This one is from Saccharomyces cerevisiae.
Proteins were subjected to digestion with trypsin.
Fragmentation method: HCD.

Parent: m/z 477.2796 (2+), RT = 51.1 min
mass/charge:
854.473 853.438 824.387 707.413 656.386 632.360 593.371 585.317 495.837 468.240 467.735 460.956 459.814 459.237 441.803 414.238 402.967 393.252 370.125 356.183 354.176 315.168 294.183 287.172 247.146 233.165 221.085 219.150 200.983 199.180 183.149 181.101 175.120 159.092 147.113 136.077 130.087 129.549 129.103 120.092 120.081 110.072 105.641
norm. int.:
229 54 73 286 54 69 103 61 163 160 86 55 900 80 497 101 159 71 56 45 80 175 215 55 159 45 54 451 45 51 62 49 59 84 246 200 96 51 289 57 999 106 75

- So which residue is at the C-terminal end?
  Lysine (K).

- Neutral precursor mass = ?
  (m/z − 1.00728) × 2 = 952.545 Da.

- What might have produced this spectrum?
  VFNSLVFK, firm

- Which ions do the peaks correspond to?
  {"120.081": "immonium F", "129.103": "y_1-H2O", "130.087": "y_1-NH3", "147.113": "y_1", "219.150": "a_2", "247.146": "b_2", "294.183": "y_2", "315.168": "internal-NSL", "393.252": "y_3", "414.238": "internal-NSLV", "593.371": "y_5", "707.413": "y_6", "854.473": "y_7"}

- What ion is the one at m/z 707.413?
  m/z 707.413, ion y_6, the last 6 residues (NSLVFK), charge 1+.

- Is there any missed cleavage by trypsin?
  The peptide contains none.

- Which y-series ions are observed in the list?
  y1, y2, y3, y5, y6 and y7.